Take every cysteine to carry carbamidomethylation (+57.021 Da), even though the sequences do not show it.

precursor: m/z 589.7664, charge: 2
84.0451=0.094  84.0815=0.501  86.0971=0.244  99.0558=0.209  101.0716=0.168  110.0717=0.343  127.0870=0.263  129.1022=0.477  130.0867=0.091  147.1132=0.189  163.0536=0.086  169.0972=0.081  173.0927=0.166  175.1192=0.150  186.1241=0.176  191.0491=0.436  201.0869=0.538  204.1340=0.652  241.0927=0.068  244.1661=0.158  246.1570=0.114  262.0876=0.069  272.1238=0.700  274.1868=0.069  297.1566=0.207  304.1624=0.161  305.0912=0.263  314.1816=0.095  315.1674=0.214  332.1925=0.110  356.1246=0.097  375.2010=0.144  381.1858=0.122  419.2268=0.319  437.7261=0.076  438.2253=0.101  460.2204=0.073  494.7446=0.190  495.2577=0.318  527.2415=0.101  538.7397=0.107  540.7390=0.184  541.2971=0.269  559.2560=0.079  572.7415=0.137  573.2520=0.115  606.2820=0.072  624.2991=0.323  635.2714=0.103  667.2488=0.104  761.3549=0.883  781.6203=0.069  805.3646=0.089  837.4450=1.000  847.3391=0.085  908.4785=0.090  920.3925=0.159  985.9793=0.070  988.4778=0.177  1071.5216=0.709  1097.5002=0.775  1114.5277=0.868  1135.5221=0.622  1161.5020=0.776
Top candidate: [Carbamyl]-M[Oxidation]NLHEYQGK
P(correct): 0.90
Formula: C49H75N15O17S
Error: -0.3 ppm
Source protein: Succinate--CoA ligase [ADP-forming] subunit beta (sucC, P53593)
Protein positions: 1-9
Annotated peaks: 84.0451 [imm. E-H2O], 84.0815 [imm. K-NH3], 86.0971 [imm. L/I], 101.0716 [imm. Q], 110.0717 [imm. H], 129.1022 [y1-H2O+], 130.0867 [y1-NH3+], 147.1132 [y1+], 163.0536 [a1+], 186.1241 [y2-H2O+], 191.0491 [b1+], 204.1340 [y2+], 241.0927 [b2-CH4SO+], 305.0912 [b2+], 314.1816 [y3-H2O+], 315.1674 [y3-NH3+], 332.1925 [y3+], 381.1858 [y6++], 437.7261 [y7++], 494.7446 [y8++], 495.2577 [y4+], 606.2820 [y5-H2O+], 624.2991 [y5+], 667.2488 [b5-NH3+], 761.3549 [y6+], 847.3391 [b6+], 988.4778 [y8+]

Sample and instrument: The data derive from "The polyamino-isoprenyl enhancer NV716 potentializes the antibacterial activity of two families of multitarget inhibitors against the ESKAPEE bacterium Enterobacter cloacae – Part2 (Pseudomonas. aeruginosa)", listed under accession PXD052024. This sample is of Pseudomonas aeruginosa BWHPSA046 origin. Target proteins of the cyclophostin/cyclipostin analog inhibitor probe CyC32yne were captured from a total lysate of Pseudomonas aeruginosa PAO1 by click-chemistry activity-based protein profiling. Probe-treated lysate was compared with a DMSO control lysate by label-free proteomics. Recorded for this sample: strain: PAO1; material: total cell lysate; extract: streptavidin enrichment of desthiobiotin-clicked proteins. Digestion of the proteins employed trypsin. Acquisition instrument: Q Exactive Plus. Fragment m/z values are singly charged equivalents where a charge could be assigned, and as recorded otherwise.